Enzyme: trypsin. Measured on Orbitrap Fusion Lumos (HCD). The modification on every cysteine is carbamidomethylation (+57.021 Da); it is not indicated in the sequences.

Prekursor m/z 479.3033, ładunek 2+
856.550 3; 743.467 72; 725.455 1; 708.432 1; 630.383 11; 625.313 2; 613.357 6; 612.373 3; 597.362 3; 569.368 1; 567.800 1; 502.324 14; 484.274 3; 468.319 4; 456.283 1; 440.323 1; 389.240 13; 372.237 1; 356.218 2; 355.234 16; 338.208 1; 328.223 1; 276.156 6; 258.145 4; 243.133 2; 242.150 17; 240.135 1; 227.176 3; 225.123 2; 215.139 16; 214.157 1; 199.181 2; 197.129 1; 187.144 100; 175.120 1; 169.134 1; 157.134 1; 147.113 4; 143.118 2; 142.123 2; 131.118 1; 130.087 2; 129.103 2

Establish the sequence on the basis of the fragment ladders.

The precursor, m/z 479.3033 with charge state 2+, has neutral mass 956.592 Da.

Beginning at water plus a proton (19.018), read the y ions from the C-terminus:
y1 147.113: +128.095 = K
y2 276.156: +129.043 = E
y3 389.240: +113.084 = L/I
y4 502.324: +113.084 = L/I
y5 630.383: +128.059 = Q
y6 743.467: +113.084 = L/I
y7 856.550: +113.083 = L/I
Step from the last y ion to MH+: 101.05 = T

The b ions, taken from the N-terminus, build up from a proton (1.007):
b2 215.139: +214.132 = a gap that fits L/I + T (order open)
b3 328.223: +113.084 = L/I
b4 456.283: +128.060 = Q
b5 569.368: +113.085 = L/I
Subtract the last b ion from the whole peptide (MH+, less water): 370.22 = unidentified residues

The spectrum is assigned to TILQILEK, calculated mass 956.591 Da. The masses do not tell L from I, so that choice is not read from the ladders.

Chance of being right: 0.99
Matched peaks:
ion	m/z
y1	147.113
y2	276.156
y3	389.240
y4	502.324
y5	630.383
y6	743.467
y6++	372.237
y7	856.550
b2	215.139
b3	328.223
b4	456.283
b5	569.368
y1-H2O	129.103
y1-NH3	130.087
y2-H2O	258.145
y5-H2O	612.373
y5-NH3	613.357
y6-H2O	725.455
b2-H2O	197.129
a2	187.144
int. IL-CO	199.181
int. LQ-CO	214.157
int. LE-H2O	225.123
int. IL	227.176
int. LQ	242.150
int. LE	243.133
int. ILE-H2O	338.208
int. ILQ	355.234
int. ILE	356.218
int. ILQI	468.319
int. QILE	484.274